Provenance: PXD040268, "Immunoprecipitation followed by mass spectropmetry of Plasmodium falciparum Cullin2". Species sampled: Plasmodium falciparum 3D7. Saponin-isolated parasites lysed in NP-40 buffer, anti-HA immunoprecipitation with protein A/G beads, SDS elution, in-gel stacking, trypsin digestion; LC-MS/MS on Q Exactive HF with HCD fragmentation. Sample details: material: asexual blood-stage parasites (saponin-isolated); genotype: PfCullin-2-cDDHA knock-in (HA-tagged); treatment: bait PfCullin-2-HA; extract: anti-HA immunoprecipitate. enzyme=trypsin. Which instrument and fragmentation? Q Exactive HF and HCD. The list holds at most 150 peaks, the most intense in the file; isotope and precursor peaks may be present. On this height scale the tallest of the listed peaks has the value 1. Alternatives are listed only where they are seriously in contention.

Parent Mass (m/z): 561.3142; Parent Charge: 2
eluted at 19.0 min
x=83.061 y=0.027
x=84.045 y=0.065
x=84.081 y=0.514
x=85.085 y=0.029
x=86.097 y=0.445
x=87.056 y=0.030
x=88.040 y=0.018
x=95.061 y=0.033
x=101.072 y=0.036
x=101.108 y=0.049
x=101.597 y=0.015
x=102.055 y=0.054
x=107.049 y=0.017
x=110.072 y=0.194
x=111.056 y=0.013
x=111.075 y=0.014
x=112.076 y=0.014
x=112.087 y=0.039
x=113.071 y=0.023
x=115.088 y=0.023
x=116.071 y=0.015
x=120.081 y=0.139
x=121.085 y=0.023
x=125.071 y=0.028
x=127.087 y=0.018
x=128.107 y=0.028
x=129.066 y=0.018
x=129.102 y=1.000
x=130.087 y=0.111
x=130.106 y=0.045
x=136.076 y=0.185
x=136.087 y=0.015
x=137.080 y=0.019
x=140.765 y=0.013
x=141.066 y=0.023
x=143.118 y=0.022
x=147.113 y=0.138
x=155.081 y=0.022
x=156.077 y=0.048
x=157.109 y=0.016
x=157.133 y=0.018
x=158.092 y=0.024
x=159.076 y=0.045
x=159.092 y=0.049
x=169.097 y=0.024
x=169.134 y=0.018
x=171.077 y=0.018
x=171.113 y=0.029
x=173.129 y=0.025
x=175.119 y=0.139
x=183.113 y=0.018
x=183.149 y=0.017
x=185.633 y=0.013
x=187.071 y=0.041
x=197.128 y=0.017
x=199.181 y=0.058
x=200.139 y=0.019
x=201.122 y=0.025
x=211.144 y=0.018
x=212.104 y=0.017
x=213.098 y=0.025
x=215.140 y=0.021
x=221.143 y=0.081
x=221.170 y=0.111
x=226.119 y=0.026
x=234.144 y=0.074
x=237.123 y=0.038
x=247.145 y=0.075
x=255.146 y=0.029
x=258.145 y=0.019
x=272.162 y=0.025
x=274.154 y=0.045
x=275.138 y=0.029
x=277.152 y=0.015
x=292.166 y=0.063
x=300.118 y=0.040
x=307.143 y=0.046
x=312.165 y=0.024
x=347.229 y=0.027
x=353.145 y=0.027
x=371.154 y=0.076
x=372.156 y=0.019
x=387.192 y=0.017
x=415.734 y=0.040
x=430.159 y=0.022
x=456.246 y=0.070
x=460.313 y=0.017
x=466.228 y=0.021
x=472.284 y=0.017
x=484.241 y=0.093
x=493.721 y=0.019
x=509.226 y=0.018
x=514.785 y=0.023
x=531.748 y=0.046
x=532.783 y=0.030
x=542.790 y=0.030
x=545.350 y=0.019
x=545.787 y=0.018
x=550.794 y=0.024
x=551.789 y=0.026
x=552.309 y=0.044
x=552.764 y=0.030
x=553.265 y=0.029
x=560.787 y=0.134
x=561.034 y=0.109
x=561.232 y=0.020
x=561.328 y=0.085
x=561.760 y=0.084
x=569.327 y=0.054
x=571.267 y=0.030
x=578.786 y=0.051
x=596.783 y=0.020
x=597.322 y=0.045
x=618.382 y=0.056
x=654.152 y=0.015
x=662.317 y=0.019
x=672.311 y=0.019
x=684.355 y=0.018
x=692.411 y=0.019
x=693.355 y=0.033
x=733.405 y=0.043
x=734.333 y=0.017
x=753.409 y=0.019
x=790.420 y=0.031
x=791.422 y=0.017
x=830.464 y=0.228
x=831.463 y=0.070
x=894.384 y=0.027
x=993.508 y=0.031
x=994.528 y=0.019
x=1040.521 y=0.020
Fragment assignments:
K-NH3 immonium: 84.08
K-NH3 immonium iso1: 85.09
L/I immonium: 86.10
D immonium: 88.04
a1: 101.11
y1-H2O: 129.10
y1-NH3: 130.09
y1-H2O iso1: 130.11
Y immonium: 136.08
Y immonium iso1: 137.08
y1: 147.11
y2: 234.14
int(SAL): 272.16
b2-H2O: 274.15
b2-NH3: 275.14
b2: 292.17
int(PDS): 300.12
y3: 347.23
int(PDSA): 371.15
int(PDSA) iso1: 372.16
y8++: 415.73
y4: 460.31
int(PDSAL): 484.24
p-H2O++: 552.31
int(PDSALL): 597.32
y6: 618.38
b6: 662.32
y7: 733.41
y8: 830.46
y8 iso1: 831.46
Leading candidate: KYPDSALLSK
Conf.: 99%
Modifications: none; Molecular formula: C51H84N12O16; Theoretical neutral mass: 1120.6128 Da; Precursor mass error: +0.9 ppm; Explained intensity: 51%; Backbone bonds with an ion: 7 of 9; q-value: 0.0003; From protein: Translocon component PTEX88 (PF3D7_1105600, Q8IIU7); Location: 691-700; Species: Plasmodium falciparum; Observed mass: 1120.614 Da; Order taken from the database: K1-Y2, S5-A6